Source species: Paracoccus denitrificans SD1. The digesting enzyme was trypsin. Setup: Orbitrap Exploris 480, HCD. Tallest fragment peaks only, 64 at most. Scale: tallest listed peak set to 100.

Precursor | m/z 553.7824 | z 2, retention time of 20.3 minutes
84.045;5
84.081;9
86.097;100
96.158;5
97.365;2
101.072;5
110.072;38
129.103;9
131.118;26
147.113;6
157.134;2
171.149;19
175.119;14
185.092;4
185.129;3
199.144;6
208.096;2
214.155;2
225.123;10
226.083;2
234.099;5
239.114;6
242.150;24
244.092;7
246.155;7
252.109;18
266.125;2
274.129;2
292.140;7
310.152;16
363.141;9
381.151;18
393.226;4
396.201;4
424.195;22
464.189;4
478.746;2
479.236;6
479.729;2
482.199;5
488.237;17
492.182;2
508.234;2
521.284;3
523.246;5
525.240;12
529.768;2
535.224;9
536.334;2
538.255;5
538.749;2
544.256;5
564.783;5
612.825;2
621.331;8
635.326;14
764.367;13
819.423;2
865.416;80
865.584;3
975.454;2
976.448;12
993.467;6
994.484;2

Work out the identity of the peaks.
175.119 (y1), 246.155 (y2), 393.226 (y3), 521.284 (y4), 635.326 (y5), 764.367 (y6), 865.416 (y7), 993.467 (y8), 242.150 (b2), 975.454 (y8-H2O), 976.448 (y8-NH3), 488.237 (y8-H2O²⁺), 225.123 (b2-NH3), 214.155 (a2), 226.083 (internal-EN-H2O), 244.092 (internal-EN), 84.045 (E-H2O immonium), 86.097 (L/I immonium), 101.072 (Q immonium)

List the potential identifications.
IQTENQFAR - 99%

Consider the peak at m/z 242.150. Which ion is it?
That's b2 at m/z 242.150, in other words the first 2 residues (IQ), charge 1+.

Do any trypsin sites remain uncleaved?
Zero missed sites.

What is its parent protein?
Homoserine O-acetyltransferase (metAA, A1BAL9), residues 48 to 56.

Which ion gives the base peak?
The identity of the m/z 86.097 peak is L/I immonium: the immonium ion of leucine or isoleucine.